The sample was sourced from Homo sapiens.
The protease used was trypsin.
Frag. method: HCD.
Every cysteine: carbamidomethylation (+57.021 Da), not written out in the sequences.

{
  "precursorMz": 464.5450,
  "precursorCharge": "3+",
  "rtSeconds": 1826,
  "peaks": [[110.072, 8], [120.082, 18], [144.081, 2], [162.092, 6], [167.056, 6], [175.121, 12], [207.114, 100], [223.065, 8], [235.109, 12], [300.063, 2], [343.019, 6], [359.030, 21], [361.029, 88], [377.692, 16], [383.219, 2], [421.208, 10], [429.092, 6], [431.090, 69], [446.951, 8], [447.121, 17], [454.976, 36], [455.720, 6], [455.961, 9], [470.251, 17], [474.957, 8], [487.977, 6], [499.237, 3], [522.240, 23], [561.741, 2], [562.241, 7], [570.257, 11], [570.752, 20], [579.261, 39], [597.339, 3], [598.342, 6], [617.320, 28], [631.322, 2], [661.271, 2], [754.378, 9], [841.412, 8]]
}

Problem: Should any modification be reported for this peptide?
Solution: Yes; deamidation on N4.

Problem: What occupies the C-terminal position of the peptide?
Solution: Arginine, written R.

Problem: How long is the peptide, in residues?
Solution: Its length is 12 residues.

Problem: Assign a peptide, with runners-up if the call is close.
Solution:
  SFNN(+0.98)SSHFSAHR (95%)

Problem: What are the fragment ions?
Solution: 110.07 -> immonium H, 120.08 -> immonium F, 175.12 -> y1, 207.11 -> a2, 235.11 -> b2, 377.69 -> y6^2, 383.22 -> y3, 421.21 -> y7^2, 455.72 -> y8-H2O^2, 470.25 -> y4, 522.24 -> y9^2, 570.26 -> y10-H2O^2, 570.75 -> y10-NH3^2, 579.26 -> y10^2, 617.32 -> y5, 754.38 -> y6, 841.41 -> y7

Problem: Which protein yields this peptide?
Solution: Zinc finger and SCAN domain-containing protein 29 (ZSCAN29, Q8IWY8), residues 770 to 781.

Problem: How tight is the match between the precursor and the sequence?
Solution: With a calculated m/z of 464.5411, the error comes to +8.4 ppm.

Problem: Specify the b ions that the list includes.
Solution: b2.

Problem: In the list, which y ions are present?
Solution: y1, y3, y4, y5, y6, y7, y9 and y10.